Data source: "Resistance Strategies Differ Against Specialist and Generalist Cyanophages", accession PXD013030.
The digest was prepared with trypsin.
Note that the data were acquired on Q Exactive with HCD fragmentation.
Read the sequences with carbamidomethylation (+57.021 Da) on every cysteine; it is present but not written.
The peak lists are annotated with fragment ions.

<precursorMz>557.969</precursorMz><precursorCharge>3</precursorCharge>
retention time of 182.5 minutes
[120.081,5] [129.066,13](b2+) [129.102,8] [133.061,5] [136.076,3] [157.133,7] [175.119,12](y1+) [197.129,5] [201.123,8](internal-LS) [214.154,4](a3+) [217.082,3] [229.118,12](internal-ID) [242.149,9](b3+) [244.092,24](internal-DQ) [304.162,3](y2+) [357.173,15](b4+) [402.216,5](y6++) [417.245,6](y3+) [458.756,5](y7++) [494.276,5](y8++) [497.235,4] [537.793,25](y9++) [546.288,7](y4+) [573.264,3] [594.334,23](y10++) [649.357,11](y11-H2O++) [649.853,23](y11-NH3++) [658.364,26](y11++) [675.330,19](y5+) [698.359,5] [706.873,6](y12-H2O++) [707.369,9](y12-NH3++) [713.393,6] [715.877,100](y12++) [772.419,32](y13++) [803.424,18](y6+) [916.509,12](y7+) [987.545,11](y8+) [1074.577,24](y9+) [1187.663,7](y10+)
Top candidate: GAIDQLSALKEEIER
Confidence in the match: secure, 99%
Competing matches: none close
Chemical formula: C71H122N20O26; Share of listed intensity explained: 90%; Cleavages seen: 13 of 14; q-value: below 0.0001; Order not shown by the fragments: G1-A2